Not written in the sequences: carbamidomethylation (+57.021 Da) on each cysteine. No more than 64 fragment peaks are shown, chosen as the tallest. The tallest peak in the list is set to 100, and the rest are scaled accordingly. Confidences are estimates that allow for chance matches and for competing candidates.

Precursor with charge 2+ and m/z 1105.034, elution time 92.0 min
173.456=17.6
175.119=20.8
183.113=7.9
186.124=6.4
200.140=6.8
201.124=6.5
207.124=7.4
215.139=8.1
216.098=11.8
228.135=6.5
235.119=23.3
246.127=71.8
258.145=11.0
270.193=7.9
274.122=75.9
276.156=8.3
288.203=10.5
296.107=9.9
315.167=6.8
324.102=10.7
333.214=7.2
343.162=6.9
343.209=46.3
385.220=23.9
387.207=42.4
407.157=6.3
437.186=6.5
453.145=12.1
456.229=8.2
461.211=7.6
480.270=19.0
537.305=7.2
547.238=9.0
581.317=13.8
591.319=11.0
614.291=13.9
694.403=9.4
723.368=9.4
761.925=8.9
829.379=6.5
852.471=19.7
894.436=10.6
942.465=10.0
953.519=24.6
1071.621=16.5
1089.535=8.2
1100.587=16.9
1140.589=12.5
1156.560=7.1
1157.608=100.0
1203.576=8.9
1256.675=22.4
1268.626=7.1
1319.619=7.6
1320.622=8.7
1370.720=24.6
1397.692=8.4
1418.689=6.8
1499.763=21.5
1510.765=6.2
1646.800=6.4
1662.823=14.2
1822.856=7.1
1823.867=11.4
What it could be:
1. CLLCYENVGFTGTLTHPAR: near certain, 99%
Elemental formula: C96H149N27O29S2; Calculated mass: 2208.0456 Da; Intensity explained: 68%; Backbone bonds with an ion: 15 of 18; Organism: Fusobacterium nucleatum; Neutral mass: 2208.053 Da; Stretches of unproven order: C1-L2, G12-T13, P17-A18
Ions assigned:
175.12 → y1
207.12 → int HP-CO
215.14 → int TL
235.12 → int HP
246.13 → a2
274.12 → b2
296.11 → int CY-CO
324.10 → int CY
343.16 → int ENV
343.21 → y3
387.21 → b3
407.16 → int YEN
437.19 → int LCY
453.15 → int CYE
480.27 → y4
547.24 → b4
581.32 → y5
694.40 → y6
852.47 → y8
953.52 → y9
1100.59 → y10
1140.59 → y11-NH3
1157.61 → y11
1256.68 → y12
1370.72 → y13
1499.76 → y14
1662.82 → y15
1822.86 → y16
1823.87 → y16 13C

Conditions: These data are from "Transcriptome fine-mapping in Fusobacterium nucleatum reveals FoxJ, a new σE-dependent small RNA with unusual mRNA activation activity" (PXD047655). Sample organism: Fusobacterium nucleatum subsp. nucleatum ATCC 23726. Sample details: strain: ATCC 23726; material: cells; genome: NZ_CP028109.1. Proteins were subjected to digestion with trypsin. Which instrument and fragmentation? Orbitrap Fusion and HCD.